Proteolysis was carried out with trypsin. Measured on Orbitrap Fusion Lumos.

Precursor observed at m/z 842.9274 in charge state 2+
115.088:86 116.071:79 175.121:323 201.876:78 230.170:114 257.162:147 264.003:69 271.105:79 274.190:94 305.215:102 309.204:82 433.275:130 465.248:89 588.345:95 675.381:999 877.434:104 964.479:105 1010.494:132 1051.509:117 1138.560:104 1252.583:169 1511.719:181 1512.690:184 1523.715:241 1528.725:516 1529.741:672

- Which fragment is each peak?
  675.381 y7; 175.121 y1; 1252.583 y13; 257.162 y2-NH3; 433.275 b1; 1051.509 y11; 964.479 y10; 877.434 y9; 305.215 tag ion; 588.345 y6; 274.190 y2

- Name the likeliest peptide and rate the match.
  (+304.21)-QNSSSSDSGGSIVR, probability 99%

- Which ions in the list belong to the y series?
  y1, y2, y6, y7, y9, y10, y11 and y13.

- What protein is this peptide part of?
  Epidermal growth factor receptor kinase substrate 8 (Eps8, Q08509), residues 656 to 669.